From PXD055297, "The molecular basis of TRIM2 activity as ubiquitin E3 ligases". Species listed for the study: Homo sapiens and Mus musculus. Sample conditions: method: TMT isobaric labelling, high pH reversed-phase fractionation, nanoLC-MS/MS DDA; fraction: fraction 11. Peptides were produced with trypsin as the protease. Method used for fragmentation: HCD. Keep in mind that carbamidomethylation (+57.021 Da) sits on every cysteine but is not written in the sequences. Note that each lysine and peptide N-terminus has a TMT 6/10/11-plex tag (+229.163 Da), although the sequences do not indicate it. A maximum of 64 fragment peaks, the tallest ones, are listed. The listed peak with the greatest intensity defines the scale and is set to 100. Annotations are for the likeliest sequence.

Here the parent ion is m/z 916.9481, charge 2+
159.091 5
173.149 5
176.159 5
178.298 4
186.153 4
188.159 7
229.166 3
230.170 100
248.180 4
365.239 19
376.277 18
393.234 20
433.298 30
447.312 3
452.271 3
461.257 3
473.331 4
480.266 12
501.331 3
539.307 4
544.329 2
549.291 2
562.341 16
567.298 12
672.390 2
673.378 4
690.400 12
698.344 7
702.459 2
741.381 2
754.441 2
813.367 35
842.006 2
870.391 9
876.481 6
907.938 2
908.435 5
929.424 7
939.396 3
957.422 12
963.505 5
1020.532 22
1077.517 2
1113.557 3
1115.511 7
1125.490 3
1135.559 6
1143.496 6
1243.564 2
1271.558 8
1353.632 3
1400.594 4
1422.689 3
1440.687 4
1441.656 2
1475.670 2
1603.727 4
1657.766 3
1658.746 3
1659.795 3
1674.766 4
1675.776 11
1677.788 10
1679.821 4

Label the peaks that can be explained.
y1 +K 376.277; y2 +G 433.298; y3 +E 562.341; y4 +Q 690.400; y5 +W 876.481; y6 +S 963.505; y7 +G 1020.532; y8 +D 1135.559; y10 +SM 1353.632; b1 +Y 393.234; b2 +S 480.266; b3 +S 567.298; b4 +M 698.344; b5 +D 813.367; b6 +G 870.391; b7 +S 957.422; b8 +W 1143.496; b9 +Q 1271.558; b10 +E 1400.594; y3-18 544.329; y4-18 672.390; y4-17 673.378; b3-18 549.291; b8-18 1125.490; a1 365.239; a2 452.271; a3 539.307; a7 929.424; a8 1115.511; a9 1243.564; precursor-18(2+) 907.938; precursor-17(2+) 908.435; imm. W 159.091; tag ion 230.170

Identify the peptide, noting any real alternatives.
YSSMDGSWQEGK (0.99)